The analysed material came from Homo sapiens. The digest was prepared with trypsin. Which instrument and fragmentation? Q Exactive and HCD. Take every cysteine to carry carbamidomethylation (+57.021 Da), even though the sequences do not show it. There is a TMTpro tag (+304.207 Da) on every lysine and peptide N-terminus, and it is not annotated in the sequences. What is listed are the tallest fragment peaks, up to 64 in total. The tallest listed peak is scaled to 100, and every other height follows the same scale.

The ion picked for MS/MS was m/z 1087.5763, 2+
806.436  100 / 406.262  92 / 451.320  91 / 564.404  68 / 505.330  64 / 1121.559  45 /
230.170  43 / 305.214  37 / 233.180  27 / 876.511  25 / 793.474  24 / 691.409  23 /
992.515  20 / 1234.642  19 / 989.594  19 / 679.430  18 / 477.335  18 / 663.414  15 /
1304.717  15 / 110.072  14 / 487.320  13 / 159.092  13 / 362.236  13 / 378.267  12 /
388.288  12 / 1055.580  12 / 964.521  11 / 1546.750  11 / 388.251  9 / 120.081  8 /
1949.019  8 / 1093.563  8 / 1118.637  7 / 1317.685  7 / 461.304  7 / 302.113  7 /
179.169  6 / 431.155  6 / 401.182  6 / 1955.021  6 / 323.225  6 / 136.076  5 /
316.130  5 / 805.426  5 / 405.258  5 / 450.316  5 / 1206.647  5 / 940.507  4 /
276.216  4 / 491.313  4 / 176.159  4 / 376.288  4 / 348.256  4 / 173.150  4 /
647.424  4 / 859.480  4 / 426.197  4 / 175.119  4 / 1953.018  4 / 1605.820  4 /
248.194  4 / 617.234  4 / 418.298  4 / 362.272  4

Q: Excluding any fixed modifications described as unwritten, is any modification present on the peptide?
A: Yes. To report: oxidation on M8.

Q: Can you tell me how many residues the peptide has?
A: It contains 12 residues.

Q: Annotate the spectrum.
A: 806.436: b_4; 406.262: b_1; 451.320: y_1; 564.404: y_2; 505.330: b_2; 1121.559: b_6; 305.214: whole tag; 876.511: y_5-CH4SO; 793.474: y_4; 691.409: b_3; 992.515: b_5; 1234.642: b_7; 989.594: y_6-CH4SO; 679.430: y_3; 477.335: a_2; 663.414: a_3; 1304.717: y_8-CH4SO; 487.320: b_2-H2O; 159.092: Imm-W; 378.267: a_1; 1055.580: parent-CH4SO(2+); 964.521: a_5; 1546.750: b_10-CH4SO; 1093.563: a_6; 1118.637: y_7-CH4SO; 1317.685: b_8-CH4SO; 302.113: int(WD); 431.155: int(DWE); 401.182: int(VWD); 316.130: int(WE); 1206.647: a_7; 940.507: y_5; 1605.820: y_10-CH4SO; 617.234: int(WDWE)

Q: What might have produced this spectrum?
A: TVWDWELM[Oxidation]NDIK, confident, 99%